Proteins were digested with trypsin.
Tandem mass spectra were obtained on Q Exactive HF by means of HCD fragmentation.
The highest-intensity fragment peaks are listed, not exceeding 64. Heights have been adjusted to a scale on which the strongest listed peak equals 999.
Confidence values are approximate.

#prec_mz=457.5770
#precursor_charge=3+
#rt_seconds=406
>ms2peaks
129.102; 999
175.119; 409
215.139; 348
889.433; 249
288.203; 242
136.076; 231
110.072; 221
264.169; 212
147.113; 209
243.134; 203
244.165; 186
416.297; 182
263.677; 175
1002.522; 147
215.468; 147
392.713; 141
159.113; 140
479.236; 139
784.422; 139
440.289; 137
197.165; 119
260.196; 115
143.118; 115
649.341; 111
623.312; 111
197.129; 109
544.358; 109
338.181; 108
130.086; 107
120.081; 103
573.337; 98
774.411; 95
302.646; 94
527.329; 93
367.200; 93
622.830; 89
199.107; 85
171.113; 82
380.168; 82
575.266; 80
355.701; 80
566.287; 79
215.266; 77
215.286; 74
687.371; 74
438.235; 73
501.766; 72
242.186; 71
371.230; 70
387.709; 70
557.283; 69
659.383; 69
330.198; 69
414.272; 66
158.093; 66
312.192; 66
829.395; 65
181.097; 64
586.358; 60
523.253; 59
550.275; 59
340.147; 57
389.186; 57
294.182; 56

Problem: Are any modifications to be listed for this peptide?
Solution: No, there is none to report.

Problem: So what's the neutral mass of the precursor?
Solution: 1369.709 Da, obtained as 3 × (m/z − 1.00728).

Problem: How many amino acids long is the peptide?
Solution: It has 14 residues.

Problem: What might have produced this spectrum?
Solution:
1) GAHNVVAVNAAGYK (confidence 0.99)

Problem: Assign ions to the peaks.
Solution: 129.102 y1-H2O | 136.076 Y immonium | 110.072 H immonium | 147.113 y1 | 479.236 b5 | 649.341 b7 | 623.312 y6 | 130.086 y1-NH3 | 367.200 y3 | 380.168 b4 | 438.235 y4

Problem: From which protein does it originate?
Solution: Plantacyanin (LOC100833453, I1GP60), residues 71 to 84.

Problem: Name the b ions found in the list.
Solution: b4, b5 and b7.

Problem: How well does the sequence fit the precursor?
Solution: The expected m/z is 457.5774, making the error -0.8 ppm.

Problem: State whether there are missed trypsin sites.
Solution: Zero missed sites.